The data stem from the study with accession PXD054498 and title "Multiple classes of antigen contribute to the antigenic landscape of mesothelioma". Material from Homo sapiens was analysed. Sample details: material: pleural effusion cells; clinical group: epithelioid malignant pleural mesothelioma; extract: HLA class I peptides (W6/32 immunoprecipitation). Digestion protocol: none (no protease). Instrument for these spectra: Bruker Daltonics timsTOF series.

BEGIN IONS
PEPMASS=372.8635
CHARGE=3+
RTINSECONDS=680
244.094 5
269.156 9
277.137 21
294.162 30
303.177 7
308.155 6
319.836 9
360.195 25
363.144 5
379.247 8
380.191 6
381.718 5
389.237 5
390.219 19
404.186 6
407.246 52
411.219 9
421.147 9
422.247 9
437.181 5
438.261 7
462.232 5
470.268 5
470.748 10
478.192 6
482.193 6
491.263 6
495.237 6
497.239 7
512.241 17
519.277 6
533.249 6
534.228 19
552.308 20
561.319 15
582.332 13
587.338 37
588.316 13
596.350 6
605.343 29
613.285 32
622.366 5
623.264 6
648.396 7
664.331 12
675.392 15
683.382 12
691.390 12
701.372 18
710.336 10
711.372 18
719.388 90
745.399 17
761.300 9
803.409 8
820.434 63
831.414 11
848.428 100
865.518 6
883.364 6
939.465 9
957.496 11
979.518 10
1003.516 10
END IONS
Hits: {"HRIPTNEHL": "99%"}
Mods: none | Molecular formula: C48H77N17O14 | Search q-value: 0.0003 | Taxon: Homo sapiens | Neutral mass: 1115.569 Da
Fragment annotation:
244.094 → internal-NE
269.156 → y2
277.137 → b2-NH3
294.162 → b2
303.177 → b5(2+)
360.195 → b6(2+)
379.247 → a3
380.191 → y3-H2O
389.237 → b3-H2O
390.219 → b3-NH3
407.246 → b3
482.193 → internal-TNEH
512.241 → y4
587.338 → b5-H2O
588.316 → b5-NH3
605.343 → b5
613.285 → y5
691.390 → a6
701.372 → b6-H2O
710.336 → y6
719.388 → b6
820.434 → a7
831.414 → b7-NH3
848.428 → b7
979.518 → y8